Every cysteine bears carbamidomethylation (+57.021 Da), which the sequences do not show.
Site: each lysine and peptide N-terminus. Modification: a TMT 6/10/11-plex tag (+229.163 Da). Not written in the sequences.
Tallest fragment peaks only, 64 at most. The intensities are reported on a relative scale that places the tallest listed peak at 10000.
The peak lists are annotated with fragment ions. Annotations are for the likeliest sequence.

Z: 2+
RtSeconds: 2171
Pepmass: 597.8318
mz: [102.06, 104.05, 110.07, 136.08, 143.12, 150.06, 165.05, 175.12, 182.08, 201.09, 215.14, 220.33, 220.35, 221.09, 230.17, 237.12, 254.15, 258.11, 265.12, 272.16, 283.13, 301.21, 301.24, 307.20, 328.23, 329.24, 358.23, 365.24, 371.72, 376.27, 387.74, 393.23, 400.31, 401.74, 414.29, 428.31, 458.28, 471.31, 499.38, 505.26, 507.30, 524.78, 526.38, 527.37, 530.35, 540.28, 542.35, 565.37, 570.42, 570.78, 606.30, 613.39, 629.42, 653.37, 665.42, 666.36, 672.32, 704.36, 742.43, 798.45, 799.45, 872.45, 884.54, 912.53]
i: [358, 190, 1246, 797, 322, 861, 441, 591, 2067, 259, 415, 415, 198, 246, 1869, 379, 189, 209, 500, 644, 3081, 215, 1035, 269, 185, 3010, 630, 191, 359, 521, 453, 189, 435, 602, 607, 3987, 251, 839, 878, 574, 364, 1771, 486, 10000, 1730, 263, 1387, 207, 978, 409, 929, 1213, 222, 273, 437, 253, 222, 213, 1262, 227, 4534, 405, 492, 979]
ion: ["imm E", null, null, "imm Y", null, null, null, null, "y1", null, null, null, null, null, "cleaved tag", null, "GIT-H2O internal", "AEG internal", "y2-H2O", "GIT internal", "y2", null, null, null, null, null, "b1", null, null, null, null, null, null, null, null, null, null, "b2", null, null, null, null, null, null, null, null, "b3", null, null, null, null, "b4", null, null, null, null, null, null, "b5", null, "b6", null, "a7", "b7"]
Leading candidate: QLAAEGITY [very high, 99%]
Mods: only the fixed ones
Molecular formula: C51[13C]4H88N11[15N]O17
Theoretical neutral mass: 1193.6495 Da
Share of listed intensity explained: 35%
Cleavages seen: 8 of 8
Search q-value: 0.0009
Observed mass: 1193.649 Da
Residues the ladder does not order: none

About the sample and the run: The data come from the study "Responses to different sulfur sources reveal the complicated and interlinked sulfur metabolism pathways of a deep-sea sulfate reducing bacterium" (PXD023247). Sample origin: Oceanidesulfovibrio marinus. Recorded for this sample: run type: fraction series; strain: CS1; material: cells. Digestion of the proteins employed trypsin. Which instrument and fragmentation? Q Exactive Plus and HCD.